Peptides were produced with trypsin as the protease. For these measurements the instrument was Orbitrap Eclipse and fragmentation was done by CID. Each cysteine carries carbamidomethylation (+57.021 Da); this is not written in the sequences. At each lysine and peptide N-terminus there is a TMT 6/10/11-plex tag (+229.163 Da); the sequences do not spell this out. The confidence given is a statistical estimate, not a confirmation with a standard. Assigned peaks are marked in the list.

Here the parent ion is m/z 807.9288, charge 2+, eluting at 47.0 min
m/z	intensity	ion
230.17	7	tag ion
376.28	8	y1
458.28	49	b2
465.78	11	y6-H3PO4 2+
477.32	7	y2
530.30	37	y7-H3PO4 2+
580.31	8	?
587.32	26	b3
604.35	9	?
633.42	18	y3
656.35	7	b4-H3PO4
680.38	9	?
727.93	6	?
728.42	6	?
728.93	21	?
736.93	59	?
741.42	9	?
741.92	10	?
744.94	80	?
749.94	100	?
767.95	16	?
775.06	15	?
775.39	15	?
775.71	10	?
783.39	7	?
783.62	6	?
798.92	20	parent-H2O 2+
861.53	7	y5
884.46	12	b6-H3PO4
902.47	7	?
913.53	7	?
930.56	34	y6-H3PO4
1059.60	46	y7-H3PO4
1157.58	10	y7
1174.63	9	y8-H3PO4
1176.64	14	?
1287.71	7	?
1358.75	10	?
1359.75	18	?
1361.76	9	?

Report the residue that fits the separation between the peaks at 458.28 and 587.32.
With a residue mass of 129.04, glutamate (E) matches the gap of 129.04.

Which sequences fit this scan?
1) LDES(+79.97)VERTK (99%)

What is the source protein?
Inorganic anion exchanger, inorganic anion antiporter (PF3D7_1471200, Q8IKC7), residues 25 to 33.

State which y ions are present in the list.
y1, y2, y3, y5 and y7.

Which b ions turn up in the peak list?
b2 and b3.

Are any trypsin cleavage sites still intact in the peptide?
1 missed, following R7.